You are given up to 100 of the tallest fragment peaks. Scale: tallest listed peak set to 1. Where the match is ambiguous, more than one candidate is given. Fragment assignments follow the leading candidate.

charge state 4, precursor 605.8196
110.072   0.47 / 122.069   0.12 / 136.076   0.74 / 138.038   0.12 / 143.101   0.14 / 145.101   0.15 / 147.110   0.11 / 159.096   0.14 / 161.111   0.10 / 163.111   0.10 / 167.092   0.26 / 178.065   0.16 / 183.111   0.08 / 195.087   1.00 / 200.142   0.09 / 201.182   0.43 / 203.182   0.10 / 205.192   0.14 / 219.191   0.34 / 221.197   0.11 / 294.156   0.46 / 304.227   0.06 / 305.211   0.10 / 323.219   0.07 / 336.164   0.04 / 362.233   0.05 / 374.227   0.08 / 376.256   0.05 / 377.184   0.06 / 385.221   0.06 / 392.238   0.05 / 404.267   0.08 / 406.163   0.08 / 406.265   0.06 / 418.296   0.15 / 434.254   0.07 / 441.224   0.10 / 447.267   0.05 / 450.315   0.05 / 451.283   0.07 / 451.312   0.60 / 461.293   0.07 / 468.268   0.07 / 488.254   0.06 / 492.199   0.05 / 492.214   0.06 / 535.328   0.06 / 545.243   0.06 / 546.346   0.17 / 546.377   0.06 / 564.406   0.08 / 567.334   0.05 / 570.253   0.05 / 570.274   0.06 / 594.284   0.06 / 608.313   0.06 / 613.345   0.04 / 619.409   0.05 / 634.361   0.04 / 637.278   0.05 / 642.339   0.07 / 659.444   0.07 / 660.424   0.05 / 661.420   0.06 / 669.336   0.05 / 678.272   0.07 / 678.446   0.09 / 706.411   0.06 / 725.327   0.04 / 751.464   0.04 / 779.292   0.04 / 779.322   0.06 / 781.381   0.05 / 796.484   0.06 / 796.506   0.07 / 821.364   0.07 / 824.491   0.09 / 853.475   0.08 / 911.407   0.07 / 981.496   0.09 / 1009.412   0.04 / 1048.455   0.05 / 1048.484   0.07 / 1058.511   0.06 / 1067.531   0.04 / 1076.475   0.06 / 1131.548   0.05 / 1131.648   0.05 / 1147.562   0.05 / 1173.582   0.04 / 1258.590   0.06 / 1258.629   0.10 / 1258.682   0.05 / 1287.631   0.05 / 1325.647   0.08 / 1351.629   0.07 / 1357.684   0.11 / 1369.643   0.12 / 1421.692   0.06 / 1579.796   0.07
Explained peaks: 451.312 [y1], 564.406 [y2], 678.446 [y3], 195.087 [b2], 294.156 [b3], 441.224 [b4], 570.274 [b5], 1369.643 [b12], 1579.796 [b14], 661.420 [y3-NH3], 824.491 [y4-NH3], 1351.629 [b12-H2O], 725.327 [b13-NH3^2+], 781.381 [b14-H2O^2+], 167.092 [a2], 406.163 [FEE internal], 488.254 [PLYN internal], 110.072 [imm(H)], 136.076 [imm(Y)], 305.211 [whole tag]
First choice: GHVFEEMQRPGTPLYNIK(+304.21)
ID confidence: firm
Calculated mass: 2419.2625 Da
Precursor mass error: -5.5 ppm
Share of listed intensity explained: 42%
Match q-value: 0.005
Neutral mass: 2419.249 Da

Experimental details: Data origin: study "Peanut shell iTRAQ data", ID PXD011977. Sample species: Arachis hypogaea. Sample details: run type: fraction series; material: shell; extract: high-pH reversed-phase peptide fraction; itraq channels: mixed treatment conditions. Digestion enzyme: trypsin. Measured on TripleTOF 5600.